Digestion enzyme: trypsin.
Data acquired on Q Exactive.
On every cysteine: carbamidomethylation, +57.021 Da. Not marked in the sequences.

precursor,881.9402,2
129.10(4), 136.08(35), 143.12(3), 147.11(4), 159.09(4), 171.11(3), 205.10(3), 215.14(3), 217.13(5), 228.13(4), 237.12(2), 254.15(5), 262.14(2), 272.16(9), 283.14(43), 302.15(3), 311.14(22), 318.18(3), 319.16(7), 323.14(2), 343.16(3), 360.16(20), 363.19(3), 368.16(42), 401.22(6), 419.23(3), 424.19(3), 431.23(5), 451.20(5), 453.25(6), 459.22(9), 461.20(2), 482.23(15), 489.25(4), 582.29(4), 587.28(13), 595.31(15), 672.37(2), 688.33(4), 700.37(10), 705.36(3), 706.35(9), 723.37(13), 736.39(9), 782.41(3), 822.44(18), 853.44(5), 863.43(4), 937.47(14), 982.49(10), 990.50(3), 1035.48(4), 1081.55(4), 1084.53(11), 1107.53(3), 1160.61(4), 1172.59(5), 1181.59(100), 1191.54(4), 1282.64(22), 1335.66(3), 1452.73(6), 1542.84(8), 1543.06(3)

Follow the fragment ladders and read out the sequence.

The neutral mass of the precursor (m/z 881.9402, 2+) is 1761.866 Da.

Stepping through the y ions from the C-terminus, beginning from water plus a proton (19.018):
y1 147.11: +128.09 = K
y2 262.14: +115.03 = D
y3 319.16: +57.02 = G
y4 482.23: +163.07 = Y
y5 595.31: +113.08 = L/I
y6 723.37: +128.06 = Q
y7 822.44: +99.07 = V
y8 937.47: +115.03 = D
y9 1084.53: +147.06 = F
y10 1181.59: +97.06 = P
y11 1282.64: +101.05 = T
y13 1452.73: +170.09 = possibly A + V, or G + L/I (order not shown)
Last y ion to MH+: 310.14 = possibly F + Y (order not shown)

With a proton (1.007) as the starting point, the b ladder from the N-terminus reads:
b2 311.14: +310.13 = possibly F + Y (order not shown)
b3 368.16: +57.02 = G
b5 582.29: +214.13 = possibly L/I + T (order not shown)

From b 368.16, y 1282.64 and the neutral mass: 113.08 = L/I

From these steps alone: [gap 310.13]GLTPFDVQLYGDK. Any L could be I.

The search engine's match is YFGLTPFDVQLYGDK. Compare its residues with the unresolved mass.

Gap 310.13 -> YF (310.132)
The whole peptide comes to 1761.861 Da, against 1761.866 measured.

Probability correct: 99%
Matched peaks:
147.11 y1
262.14 y2
319.16 y3
482.23 y4
595.31 y5
723.37 y6
822.44 y7
937.47 y8
1084.53 y9
1181.59 y10
1282.64 y11
1452.73 y13
311.14 b2
368.16 b3
582.29 b5
129.10 y1-H2O
705.36 y6-H2O
706.35 y6-NH3
283.14 a2
143.12 int. GL-CO
171.11 int. GL
205.10 int. FG
215.14 int. LT
228.13 int. VQ
254.15 int. GLT-H2O
272.16 int. GLT
318.18 int. FGL
343.16 int. DVQ
360.16 int. PFD
419.23 int. FGLT
459.22 int. PFDV
461.20 int. TPFD
587.28 int. PFDVQ
700.37 int. PFDVQL
136.08 imm(Y)